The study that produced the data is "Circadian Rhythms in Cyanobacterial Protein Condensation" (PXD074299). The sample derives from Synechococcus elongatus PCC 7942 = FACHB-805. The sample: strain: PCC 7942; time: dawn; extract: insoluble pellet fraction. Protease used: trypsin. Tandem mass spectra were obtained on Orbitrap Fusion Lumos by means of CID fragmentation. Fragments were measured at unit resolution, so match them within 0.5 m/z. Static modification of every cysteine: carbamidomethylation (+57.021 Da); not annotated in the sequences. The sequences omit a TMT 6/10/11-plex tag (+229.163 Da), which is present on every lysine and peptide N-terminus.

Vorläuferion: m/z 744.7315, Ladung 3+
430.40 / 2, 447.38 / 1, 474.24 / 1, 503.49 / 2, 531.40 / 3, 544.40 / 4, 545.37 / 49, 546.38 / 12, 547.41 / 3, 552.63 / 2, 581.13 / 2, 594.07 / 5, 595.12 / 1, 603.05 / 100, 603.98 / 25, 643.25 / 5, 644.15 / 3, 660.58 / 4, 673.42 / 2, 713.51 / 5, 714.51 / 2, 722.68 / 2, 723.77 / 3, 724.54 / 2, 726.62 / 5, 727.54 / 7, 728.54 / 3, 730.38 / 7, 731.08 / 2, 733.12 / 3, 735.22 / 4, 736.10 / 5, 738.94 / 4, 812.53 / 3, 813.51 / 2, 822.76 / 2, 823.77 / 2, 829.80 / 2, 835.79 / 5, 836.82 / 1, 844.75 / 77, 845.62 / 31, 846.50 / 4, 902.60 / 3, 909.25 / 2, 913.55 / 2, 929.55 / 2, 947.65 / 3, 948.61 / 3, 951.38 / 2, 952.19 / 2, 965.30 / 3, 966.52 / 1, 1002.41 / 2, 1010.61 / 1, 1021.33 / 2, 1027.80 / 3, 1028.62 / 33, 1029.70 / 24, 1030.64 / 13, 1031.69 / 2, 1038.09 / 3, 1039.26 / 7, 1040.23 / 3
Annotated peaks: 531.40: y5, 947.65: y8, 603.05: y10++, 660.58: y11++, 844.75: y15++, 430.40: b2, 545.37: b3, 713.51: b5, 812.53: b6, 1028.62: b8, 929.55: y8-H2O, 546.38: b3 M+1, 714.51: b5 M+1, 813.51: b6 M+1
Interpretation: TVDPAVTDTRW[Oxidation]TIGGIER, 75%; else other, 25%